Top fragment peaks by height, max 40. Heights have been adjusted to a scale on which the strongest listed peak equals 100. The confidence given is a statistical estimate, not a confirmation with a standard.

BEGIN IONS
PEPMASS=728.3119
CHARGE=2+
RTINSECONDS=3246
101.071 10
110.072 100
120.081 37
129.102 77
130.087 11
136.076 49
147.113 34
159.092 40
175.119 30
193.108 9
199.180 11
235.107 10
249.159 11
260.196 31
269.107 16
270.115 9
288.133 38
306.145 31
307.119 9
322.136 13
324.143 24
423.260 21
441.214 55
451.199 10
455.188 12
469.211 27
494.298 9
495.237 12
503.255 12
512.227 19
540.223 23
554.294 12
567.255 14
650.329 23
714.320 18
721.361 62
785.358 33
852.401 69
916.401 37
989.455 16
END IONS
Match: TDWHMAFTGM[Oxidation]SR [90%]
PTMs: oxidation on M10
Chemical formula: C62H90N18O19S2
Mass error: +1.5 ppm
Share of listed intensity explained: 58%
Bonds covered: 5 of 11
Protein: Protein PRRC1 (PRRC1, Q96M27)
Protein's organism: Homo sapiens
Observed mass: 1454.609 Da
Order taken from the database: T1-H4, T8-S11
Peak assignments: 175.119 (y1); 567.255 (y5); 714.320 (y6); 785.358 (y7); 916.401 (y8); 540.223 (b4); 503.255 (y5-CH4SO); 650.329 (y6-CH4SO); 721.361 (y7-CH4SO); 852.401 (y8-CH4SO); 989.455 (y9-CH4SO); 512.227 (a4); 288.133 (int FTG-H2O); 306.145 (int FTG); 451.199 (int MAFT); 455.188 (int WHM); 110.072 (H immonium); 120.081 (F immonium); 159.092 (W immonium)

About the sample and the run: Sample: Homo sapiens. Experimental condition: strain: VCaP; material: prostate cancer cell line. The peptides come from proteins digested with trypsin. Peptides were fragmented with HCD and the spectra were recorded on Q Exactive Plus.